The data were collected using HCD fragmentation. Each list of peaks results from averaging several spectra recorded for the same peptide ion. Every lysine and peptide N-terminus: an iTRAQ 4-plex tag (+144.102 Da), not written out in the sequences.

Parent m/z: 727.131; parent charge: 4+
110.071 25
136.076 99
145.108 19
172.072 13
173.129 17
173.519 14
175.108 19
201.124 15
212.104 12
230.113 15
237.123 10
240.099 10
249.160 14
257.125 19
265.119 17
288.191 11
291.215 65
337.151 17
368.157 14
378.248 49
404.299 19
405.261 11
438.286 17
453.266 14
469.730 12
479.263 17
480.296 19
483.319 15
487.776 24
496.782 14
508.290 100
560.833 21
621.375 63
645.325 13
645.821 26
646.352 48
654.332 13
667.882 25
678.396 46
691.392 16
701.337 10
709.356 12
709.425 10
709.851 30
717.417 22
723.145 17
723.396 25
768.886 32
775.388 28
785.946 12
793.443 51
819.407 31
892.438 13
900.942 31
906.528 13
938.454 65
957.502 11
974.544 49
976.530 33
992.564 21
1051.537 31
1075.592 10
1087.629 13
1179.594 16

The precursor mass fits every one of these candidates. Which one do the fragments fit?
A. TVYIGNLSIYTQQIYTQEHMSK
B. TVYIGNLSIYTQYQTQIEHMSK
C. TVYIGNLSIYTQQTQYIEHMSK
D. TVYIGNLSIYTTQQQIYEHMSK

D, that is, TVYIGNLSIYTTQQQIYEHMSK. Matched ions (b and y): 12 for A, 12 for B, 14 for C and 16 for D.

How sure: 99%
Peak annotations: 110.071 (H immonium) | 136.076 (Y immonium) | 145.108 (whole tag) | 172.072 (internal-GN) | 173.129 (internal-LS-28) | 201.124 (internal-LS) | 212.104 (internal-TQ-18) | 230.113 (internal-TQ) | 237.123 (internal-YT-28) | 257.125 (internal-QQ) | 265.119 (internal-YT) | 291.215 (y1) | 378.248 (y2) | 469.730 (y6^2) | 480.296 (a3) | 508.290 (b3) | 621.375 (b4) | 645.325 (y9-18^2) | 645.821 (y9-17^2) | 646.352 (y4) | 654.332 (y9^2) | 678.396 (b5) | 709.356 (y10-18^2) | 709.851 (y10-17^2) | 768.886 (y11^2) | 775.388 (y5) | 819.407 (y12^2) | 900.942 (y13^2) | 938.454 (y6) | 974.544 (b8-18) | 992.564 (b8) | 1051.537 (y7) | 1087.629 (b9-18) | 1179.594 (y8)